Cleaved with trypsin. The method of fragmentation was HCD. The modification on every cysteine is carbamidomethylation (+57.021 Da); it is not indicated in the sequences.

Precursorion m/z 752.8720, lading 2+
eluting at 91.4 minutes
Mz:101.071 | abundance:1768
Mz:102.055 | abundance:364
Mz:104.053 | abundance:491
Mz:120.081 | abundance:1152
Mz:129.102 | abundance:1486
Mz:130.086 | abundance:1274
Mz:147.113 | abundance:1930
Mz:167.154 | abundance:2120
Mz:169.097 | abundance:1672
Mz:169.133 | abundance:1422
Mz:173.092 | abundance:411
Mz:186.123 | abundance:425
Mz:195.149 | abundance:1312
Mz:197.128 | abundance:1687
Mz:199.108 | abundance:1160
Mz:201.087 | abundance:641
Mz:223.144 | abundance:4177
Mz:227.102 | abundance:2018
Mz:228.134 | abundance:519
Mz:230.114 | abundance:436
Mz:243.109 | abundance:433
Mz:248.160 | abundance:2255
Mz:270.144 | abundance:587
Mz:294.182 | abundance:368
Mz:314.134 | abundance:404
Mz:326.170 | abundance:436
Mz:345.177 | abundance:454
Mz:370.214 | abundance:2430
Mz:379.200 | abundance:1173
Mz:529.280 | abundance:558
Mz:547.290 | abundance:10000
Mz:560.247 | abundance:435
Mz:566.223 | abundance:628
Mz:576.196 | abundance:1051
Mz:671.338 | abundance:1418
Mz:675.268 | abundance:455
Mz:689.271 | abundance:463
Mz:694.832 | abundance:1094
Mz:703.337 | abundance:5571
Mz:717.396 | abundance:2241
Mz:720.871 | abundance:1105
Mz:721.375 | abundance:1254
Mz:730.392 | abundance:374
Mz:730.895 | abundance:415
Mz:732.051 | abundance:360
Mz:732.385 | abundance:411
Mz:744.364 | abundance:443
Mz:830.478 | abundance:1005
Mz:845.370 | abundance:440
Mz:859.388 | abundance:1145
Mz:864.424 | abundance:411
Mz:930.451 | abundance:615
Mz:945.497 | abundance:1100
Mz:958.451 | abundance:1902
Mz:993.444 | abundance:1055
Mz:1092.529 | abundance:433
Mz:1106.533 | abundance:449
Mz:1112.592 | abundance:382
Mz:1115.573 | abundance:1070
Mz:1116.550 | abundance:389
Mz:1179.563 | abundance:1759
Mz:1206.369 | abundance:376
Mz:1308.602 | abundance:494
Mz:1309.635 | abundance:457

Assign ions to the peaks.
ion	m/z
immonium E	102.055
immonium M	104.053
y1-H2O	129.102
y1-NH3	130.086
y1	147.113
internal PA	169.097
a2	169.133
b2	197.128
internal PE-CO	199.108
internal PE	227.102
y2	248.160
internal PES	314.134
b3	326.170
y3	379.200
y5-H2O	529.280
y5	547.290
internal PESM(ox)D	576.196
y13-CH4SO²⁺	671.338
b6	675.268
y13²⁺	703.337
y7	717.396
parent-CH4SO²⁺	720.871
parent-CH4SO²⁺+i	721.375
parent-NH3²⁺	744.364
y8	830.478
b8	845.370
y9	945.497
b9	958.451
y11-CH4SO	1115.573
y11	1179.563

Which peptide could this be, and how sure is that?
#1 VPESM(ox)DLGIPAMTK 99%

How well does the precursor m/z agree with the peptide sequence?
The m/z calculates to 752.8729, so the error is -1.2 ppm.

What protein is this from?
Group XIIB secretory phospholipase A2-like protein (PLA2G12B, Q9BX93), residues 97 to 110.